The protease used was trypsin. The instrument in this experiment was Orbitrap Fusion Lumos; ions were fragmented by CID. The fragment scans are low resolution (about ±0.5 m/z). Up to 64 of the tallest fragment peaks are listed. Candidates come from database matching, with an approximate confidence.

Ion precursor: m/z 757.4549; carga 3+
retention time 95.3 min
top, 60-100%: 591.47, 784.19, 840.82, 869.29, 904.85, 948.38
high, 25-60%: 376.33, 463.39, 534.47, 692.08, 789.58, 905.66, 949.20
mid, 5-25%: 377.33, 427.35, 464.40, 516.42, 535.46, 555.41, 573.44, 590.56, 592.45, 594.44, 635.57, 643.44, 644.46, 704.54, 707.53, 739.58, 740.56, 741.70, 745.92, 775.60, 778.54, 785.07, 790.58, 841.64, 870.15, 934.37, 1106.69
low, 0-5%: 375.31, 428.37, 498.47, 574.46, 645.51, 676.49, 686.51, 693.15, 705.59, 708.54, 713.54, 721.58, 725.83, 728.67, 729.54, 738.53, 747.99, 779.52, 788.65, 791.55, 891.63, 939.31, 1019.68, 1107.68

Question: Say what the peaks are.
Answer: y1 376.33, y2 463.39, y3-H2O 516.42, y3 534.47, y4-H2O 573.44, y4 591.47, y4 M+1 592.45, b4 676.49, y5-H2O 686.51, b12++ 692.08, y5 704.54, y5 M+1 705.59, b13-H2O++ 739.58, y6 775.60, b14++ 784.19, b5 789.58, b5 M+1 790.58, b15++ 840.82, b16++ 869.29, b17++ 904.85, b18++ 948.38

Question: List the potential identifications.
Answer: [TMT6plex]-FDAILPPGTGAILAIGASK[TMT6plex], very strong